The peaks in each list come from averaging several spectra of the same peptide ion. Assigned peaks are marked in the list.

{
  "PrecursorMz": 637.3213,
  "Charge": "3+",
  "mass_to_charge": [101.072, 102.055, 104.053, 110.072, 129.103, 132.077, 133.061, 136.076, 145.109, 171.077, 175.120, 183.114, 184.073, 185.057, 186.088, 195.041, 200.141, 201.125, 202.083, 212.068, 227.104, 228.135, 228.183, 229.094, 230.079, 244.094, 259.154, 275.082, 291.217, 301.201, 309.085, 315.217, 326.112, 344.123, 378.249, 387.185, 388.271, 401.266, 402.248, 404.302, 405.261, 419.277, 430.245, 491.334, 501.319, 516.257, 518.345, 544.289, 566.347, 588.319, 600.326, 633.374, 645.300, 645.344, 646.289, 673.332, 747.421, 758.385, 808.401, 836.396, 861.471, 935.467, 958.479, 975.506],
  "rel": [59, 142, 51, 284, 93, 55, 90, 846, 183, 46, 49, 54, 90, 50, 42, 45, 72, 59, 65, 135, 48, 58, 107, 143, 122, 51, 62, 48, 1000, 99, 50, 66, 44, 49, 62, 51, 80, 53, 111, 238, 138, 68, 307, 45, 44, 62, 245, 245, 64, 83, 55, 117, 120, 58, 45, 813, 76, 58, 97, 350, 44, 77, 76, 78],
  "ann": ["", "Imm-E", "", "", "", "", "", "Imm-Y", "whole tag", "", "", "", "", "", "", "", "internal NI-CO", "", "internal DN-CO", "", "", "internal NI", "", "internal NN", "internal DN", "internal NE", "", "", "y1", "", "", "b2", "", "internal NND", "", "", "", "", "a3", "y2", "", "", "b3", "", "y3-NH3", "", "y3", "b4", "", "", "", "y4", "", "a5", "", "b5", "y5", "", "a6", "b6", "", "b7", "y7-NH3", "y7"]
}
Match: (+144.10)-GLDNEYVNNNDNIK(+144.10) [0.99]
Formula: C75[13C]6H128N22[15N]2O29 | Calculated monoisotopic mass: 1908.9421 Da | Order not fixed by the main ion series: G1-L2

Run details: Taxon: Plasmodium falciparum. For these spectra the fragmentation method was HCD.